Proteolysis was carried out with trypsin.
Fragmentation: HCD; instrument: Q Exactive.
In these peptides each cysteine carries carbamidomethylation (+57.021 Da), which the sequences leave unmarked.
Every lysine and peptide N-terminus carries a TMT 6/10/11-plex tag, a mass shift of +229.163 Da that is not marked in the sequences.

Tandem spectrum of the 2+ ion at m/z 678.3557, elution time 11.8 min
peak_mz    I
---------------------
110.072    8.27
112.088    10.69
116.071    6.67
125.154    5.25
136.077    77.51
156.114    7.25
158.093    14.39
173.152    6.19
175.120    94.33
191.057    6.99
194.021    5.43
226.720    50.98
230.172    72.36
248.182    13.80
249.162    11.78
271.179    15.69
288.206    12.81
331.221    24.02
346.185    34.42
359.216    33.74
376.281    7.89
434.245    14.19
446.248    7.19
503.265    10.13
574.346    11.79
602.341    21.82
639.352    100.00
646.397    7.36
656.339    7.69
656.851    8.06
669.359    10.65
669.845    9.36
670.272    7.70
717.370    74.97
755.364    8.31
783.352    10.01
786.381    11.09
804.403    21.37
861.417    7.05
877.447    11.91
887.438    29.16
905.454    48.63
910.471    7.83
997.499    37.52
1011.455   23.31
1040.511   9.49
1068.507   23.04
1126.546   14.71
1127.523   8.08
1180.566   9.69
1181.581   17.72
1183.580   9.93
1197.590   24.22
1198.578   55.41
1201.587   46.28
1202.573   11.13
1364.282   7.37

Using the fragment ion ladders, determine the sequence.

The precursor, m/z 678.3557 with charge state 2+, has neutral mass 1354.697 Da.

The y ions, taken from the C-terminus, build up from water plus a proton (19.018):
y1 175.120: +156.102 = R
y2 288.206: +113.086 = L/I
y 639.352: +351.146 = a gap that this step does not resolve
y 910.471: +271.119 = possibly D + R (order not shown)
y 997.499: +87.028 = S
Beyond the last y ion, up to the whole peptide (MH+): 358.21 = E with the terminal +229.16

From the N-terminus, the b series, with one proton (1.007) as its origin:
b1 359.216: +358.209 = E with the terminal +229.16
b2 446.248: +87.032 = S
b3 503.265: +57.017 = G
b4 602.341: +99.076 = V
b5 717.370: +115.029 = D
b6 804.403: +87.033 = S
b7 905.454: +101.051 = T
b8 1068.507: +163.053 = Y
b9 1181.581: +113.074 = L/I
Step from the last b ion to MH+ less water: 156.11 = R

Record: peptide ESGVDSTYLR, matched; mass 1354.693 Da, calculated. The ladders do not distinguish L from I.

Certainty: good
Peak annotations: y5+ at 639.352, y1+ at 175.120, immonium Y at 136.077, b5+ at 717.370, intact tag at 230.172, b7+ at 905.454, y9+ at 997.499, b1+ at 359.216, b7-H2O+ at 887.438, a1+ at 331.221, b8+ at 1068.507, b4+ at 602.341, b6+ at 804.403, b9+ at 1181.581, y2-NH3+ at 271.179, y1-NH3+ at 158.093, y3-NH3+ at 434.245, y2+ at 288.206, a7+ at 877.447, a4+ at 574.346, b6-H2O+ at 786.381, immonium R-NH3 at 112.088, p-H2O++ at 669.359, b3+ at 503.265, a8+ at 1040.511, p-NH3++ at 669.845, y8+ at 910.471, b2+ at 446.248